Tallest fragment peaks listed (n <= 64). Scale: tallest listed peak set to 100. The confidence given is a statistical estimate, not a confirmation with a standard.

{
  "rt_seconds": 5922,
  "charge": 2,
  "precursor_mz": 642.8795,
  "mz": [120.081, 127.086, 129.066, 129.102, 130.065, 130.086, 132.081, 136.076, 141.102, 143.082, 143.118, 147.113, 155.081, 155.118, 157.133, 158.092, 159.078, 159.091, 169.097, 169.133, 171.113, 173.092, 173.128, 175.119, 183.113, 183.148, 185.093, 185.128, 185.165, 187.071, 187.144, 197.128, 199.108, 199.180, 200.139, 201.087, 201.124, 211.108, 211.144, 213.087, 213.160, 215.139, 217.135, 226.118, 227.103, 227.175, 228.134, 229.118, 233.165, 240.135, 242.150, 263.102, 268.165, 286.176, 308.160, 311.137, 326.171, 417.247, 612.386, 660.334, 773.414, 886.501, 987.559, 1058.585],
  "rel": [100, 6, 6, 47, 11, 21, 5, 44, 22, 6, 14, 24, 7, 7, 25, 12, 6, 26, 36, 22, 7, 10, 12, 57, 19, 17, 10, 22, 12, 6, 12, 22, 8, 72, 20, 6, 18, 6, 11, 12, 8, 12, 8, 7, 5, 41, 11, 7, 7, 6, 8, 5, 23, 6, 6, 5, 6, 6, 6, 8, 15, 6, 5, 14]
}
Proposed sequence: LLATLLNELER
Reliability: almost certain
PTMs: none | Calculated monoisotopic mass: 1283.7449 Da | Precursor error: -0.4 ppm | Explained intensity: 25% | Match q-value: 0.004 | Stretches of unproven order: N7-E8, L9-E10
Labelled peaks: 158.092 = y1-NH3, 175.119 = y1, 199.180 = a2, 227.175 = b2, 268.165 = int LAT-H2O, 286.176 = int LAT, 417.247 = y3, 660.334 = y5, 773.414 = y6, 886.501 = y7, 987.559 = y8, 1058.585 = y9

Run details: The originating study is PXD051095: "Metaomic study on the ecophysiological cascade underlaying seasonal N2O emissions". The sample: organism: wastewater treatment plant microbial community; extract: total protein, tryptic peptides. Peptides were generated by digestion with trypsin. Setup: Q Exactive Plus, HCD.